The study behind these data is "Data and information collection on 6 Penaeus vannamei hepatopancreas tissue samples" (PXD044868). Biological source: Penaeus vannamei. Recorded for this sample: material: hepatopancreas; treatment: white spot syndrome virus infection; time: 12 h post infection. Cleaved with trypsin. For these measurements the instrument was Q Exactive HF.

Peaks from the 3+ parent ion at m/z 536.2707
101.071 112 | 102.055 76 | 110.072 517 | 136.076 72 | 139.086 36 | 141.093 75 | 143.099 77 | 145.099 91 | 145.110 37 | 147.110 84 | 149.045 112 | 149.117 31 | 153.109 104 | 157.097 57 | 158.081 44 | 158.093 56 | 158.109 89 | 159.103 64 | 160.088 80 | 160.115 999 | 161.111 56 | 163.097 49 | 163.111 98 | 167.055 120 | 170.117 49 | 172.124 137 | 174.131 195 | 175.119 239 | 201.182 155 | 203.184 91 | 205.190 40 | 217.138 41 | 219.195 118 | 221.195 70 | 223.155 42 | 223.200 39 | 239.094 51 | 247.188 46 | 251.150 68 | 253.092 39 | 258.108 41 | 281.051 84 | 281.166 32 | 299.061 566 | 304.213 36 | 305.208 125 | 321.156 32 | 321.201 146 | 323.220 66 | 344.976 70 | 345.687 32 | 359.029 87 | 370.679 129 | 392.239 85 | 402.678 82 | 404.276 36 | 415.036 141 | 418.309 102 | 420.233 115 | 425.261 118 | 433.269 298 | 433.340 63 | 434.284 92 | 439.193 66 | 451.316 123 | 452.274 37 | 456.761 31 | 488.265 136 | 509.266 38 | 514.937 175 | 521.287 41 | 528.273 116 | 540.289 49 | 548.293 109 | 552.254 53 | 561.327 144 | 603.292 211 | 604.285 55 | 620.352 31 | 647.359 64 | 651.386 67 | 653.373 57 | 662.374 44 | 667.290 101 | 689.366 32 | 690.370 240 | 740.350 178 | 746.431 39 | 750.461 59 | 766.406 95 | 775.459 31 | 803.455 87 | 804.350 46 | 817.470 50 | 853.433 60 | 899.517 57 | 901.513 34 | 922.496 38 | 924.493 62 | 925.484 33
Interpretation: [+304.2054]-QQELHDM[+15.9949]MVR, probability 55%; else [+304.2054]-QQELHDMM[+15.9949]VR, probability 40%
The peaks do not settle the modification site.
Protein match: Moesin/ezrin/radixin homolog 1 (C7M84_016573, A0A3R7PAT7)
Organism: Penaeus vannamei
Observed mass: 1605.790 Da
Fragment ions (top candidate): 110.072 imm. H; 433.269 b1; 690.370 b3; 175.119 y1; 603.292 y5-CH4SO; 740.350 y6-CH4SO; 514.937 p-CH4SO+++; 561.327 b2; 488.265 y4-CH4SO; 370.679 y6-CH4SO++; 528.273 b6++; 101.071 imm. Q; 667.290 y5; 803.455 b4; 402.678 y6++; 102.055 imm. E; 853.433 y7-CH4SO; 158.093 y1-NH3; 552.254 y4; 804.350 y6; 662.374 a3; 922.496 b5-H2O; 775.459 a4